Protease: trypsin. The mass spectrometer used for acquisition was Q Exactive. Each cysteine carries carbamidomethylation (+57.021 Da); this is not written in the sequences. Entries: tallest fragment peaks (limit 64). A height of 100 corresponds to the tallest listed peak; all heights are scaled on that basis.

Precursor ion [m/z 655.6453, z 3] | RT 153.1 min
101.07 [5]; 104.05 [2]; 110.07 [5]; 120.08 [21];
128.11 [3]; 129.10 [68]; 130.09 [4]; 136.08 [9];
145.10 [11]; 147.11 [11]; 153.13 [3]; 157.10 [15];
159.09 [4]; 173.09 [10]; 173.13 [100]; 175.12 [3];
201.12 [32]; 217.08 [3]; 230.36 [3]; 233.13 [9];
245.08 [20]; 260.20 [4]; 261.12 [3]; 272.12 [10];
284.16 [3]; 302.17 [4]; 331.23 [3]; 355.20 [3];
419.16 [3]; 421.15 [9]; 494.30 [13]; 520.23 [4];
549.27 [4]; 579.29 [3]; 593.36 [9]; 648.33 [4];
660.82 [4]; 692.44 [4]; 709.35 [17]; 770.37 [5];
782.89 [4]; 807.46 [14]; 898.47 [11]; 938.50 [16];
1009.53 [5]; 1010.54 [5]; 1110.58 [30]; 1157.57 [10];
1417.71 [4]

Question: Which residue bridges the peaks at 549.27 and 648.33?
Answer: The peaks are 99.06 apart, matching valine (V) with residue mass 99.07.

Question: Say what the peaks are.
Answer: 147.11 [y1], 549.27 [y4], 648.33 [y5], 898.47 [y7], 1157.57 [y9], 579.29 [y9(2+)], 660.82 [y10(2+)], 1417.71 [y11], 709.35 [y11(2+)], 782.89 [y12(2+)], 157.10 [b2], 272.12 [b3], 130.09 [y1-17], 129.10 [a2], 421.15 [int. PYC], 770.37 [int. PYCVHL], 110.07 [imm H], 120.08 [imm F], 136.08 [imm Y], 159.09 [imm W]

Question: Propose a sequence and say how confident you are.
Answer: GVDEFPYCVHLVSWEK (0.99)
Further peaks fit a co-eluting peptide: TVTAMDVVYALK [z=2] - 201.12 [b2], 260.20 [y2], 302.17 [b3], 331.23 [y3], 494.30 [y4], 593.36 [y5], 692.44 [y6], 807.46 [y7], 938.50 [y8], 1110.58 [y10]